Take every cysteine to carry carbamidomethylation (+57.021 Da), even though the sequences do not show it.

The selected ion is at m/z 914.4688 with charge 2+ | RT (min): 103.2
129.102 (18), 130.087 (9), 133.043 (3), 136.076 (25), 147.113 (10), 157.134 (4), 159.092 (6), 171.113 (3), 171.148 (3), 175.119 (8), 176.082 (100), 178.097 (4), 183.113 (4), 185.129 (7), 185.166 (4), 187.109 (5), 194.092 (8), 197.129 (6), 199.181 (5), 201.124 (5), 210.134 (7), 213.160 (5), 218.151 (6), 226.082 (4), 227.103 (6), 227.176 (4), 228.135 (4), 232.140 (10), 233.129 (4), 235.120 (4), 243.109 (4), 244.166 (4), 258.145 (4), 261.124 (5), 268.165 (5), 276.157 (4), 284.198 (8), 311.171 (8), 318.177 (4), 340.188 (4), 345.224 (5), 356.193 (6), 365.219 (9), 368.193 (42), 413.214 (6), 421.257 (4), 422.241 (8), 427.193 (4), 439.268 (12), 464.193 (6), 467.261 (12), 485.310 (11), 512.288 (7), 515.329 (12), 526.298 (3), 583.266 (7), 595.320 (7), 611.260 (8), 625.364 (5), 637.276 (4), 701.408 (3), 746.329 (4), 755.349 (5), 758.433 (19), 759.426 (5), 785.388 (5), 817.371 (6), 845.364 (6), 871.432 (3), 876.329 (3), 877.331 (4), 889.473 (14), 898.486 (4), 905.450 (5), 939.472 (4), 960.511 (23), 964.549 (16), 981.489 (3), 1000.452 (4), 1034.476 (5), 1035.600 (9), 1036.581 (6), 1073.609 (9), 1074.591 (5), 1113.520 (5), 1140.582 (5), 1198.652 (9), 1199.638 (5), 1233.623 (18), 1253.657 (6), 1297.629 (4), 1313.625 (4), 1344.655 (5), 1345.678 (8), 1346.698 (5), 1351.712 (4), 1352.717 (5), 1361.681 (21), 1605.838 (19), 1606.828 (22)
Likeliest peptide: [Delta:H(2)C(2)]-LGNGVQCLAMGWGLLGR (high)
PTMs: an acetaldehyde adduct on the N-terminus | Calculated monoisotopic mass: 1826.9284 Da | Matched intensity: 31% | Cleavages seen: 14 of 16 | Taxon: Homo sapiens | Residues whose order the peaks leave open: L1-G2, G13-L14
Fragment annotation:
y1	175.119
y2	232.140
y3	345.224
y5	515.329
y6	701.408
y7	758.433
y8	889.473
y9	960.511
y11	1233.623
y12	1361.681
b2	197.129
b3	311.171
b4	368.193
b5	467.261
b6	595.320
b7	755.349
b9	939.472
b12	1313.625
y12-NH3	1344.655
a5	439.268
internal-GLL	284.198
imm(C(cam))	133.043
imm(W)	159.092

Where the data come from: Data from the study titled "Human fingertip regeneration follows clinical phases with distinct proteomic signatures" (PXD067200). The sample was sourced from Homo sapiens. Human fingertip amputations were treated with a silicone finger cap with a reservoir from which wound fluid was collected at regular intervals during regeneration. Wound fluid proteomes were profiled by gel-based LC-MS/MS to characterize four clinically defined regeneration phases (coagulation, hypergranulation, proliferation, epithelialization). Each wound fluid sample was separated on a gel and cut into several regions that were measured separately. Sample conditions: material: wound fluid; clinical group: fingertip amputation wound; treatment: silicone finger cap. Digested with trypsin. Acquisition was done on Q Exactive HF.